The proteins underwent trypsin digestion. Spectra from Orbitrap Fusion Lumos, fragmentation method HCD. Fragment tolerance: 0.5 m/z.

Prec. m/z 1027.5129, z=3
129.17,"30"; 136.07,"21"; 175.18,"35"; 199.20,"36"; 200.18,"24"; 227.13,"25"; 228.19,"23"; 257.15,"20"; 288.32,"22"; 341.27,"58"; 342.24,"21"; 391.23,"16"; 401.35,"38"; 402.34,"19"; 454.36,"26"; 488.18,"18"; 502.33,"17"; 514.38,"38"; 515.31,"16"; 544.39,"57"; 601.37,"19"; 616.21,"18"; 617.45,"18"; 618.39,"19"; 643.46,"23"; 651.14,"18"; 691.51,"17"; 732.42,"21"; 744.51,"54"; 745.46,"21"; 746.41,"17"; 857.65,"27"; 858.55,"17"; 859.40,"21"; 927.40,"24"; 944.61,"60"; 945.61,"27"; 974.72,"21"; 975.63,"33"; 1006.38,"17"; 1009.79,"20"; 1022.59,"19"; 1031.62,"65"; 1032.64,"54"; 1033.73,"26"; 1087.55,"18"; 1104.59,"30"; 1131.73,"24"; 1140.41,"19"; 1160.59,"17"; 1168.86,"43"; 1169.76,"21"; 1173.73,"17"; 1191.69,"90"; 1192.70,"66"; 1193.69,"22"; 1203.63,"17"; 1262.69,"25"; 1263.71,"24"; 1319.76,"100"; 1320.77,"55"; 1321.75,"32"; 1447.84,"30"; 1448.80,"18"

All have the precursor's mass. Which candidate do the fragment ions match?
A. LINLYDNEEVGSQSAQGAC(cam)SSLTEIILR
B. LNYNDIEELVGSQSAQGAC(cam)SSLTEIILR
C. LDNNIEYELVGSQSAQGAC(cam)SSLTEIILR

A fits best.

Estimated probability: 99%
Labelled peaks:
136.07,Imm-Y
175.18,y(1)
199.20,a(2)
227.13,b(2)
288.32,y(2)
341.27,b(3)
401.35,y(3)
454.36,b(4)
514.38,y(4)
515.31,y(4) 13C
643.46,y(5)
732.42,b(6)
744.51,y(6)
745.46,y(6) 13C
857.65,y(7)
858.55,y(7) 13C
944.61,y(8)
975.63,b(8)
1031.62,y(9)
1032.64,y(9) 13C
1087.55,b(9)-NH3
1104.59,b(9)
1168.86,b(22) 2+
1173.73,y(10)-H2O
1191.69,y(10)
1192.70,y(10) 13C
1203.63,b(10)
1262.69,y(11)
1263.71,y(11) 13C
1319.76,y(12)
1320.77,y(12) 13C
1447.84,y(13)
1448.80,y(13) 13C